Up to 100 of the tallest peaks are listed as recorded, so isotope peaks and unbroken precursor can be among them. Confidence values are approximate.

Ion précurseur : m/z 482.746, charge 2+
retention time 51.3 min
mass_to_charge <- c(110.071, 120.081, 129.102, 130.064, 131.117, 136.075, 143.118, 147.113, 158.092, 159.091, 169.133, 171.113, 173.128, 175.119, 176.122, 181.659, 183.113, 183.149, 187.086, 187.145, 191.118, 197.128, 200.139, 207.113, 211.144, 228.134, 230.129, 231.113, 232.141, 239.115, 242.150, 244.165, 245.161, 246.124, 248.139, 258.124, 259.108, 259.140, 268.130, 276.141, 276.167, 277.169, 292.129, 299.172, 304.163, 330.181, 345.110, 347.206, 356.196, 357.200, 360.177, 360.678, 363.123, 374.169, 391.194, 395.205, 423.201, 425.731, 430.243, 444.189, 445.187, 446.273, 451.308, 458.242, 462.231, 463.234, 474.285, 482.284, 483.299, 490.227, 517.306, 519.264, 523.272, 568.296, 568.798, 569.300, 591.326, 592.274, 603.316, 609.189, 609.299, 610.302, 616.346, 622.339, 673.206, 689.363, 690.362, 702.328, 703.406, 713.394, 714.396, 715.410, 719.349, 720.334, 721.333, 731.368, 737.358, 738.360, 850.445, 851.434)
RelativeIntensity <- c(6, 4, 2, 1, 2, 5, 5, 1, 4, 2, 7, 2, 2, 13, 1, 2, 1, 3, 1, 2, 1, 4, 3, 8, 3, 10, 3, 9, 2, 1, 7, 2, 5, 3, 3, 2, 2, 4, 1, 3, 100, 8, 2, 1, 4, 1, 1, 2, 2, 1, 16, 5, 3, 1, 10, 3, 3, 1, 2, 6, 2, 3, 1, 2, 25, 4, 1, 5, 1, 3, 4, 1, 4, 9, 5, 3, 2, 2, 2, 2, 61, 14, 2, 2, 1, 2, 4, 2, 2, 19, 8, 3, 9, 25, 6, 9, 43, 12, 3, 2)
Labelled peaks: y1 175.119 | y2 276.167 | y3 391.194 | y4 462.231 | y5 609.299 | y6 737.358 | y7 850.445 | b3 228.134 | b4 356.196 | y1-NH3 158.092 | y2-NH3 259.140 | y3-NH3 374.169 | y5-NH3 592.274 | y6-H2O 719.349 | y6-NH3 720.334 | y6-H2O^2 360.177 | a3 200.139 | internal GI-CO 143.118 | internal GI 171.113 | internal IQ 242.150 | internal GIQ 299.172 | immonium F 120.081 | y1 M+1 176.122 | y2 M+1 277.169 | b4 M+1 357.200 | y6-H2O^2 M+1 360.678 | y4 M+1 463.234 | y5 M+1 610.302 | y6-NH3 M+1 721.333 | y6 M+1 738.360
Match: GGIQFADTR
Estimated confidence: confident, 99%
Modifications: none
Calculated monoisotopic mass: 963.4774 Da
Backbone bonds with an ion: 7 of 8
Taxon: Mycobacterium tuberculosis
Order taken from the database: none

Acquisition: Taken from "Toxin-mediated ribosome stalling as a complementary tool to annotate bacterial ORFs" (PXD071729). In terms of species, the sample is from Mycobacterium tuberculosis H37Rv. Protein cleavage by trypsin. Which instrument? Orbitrap Eclipse.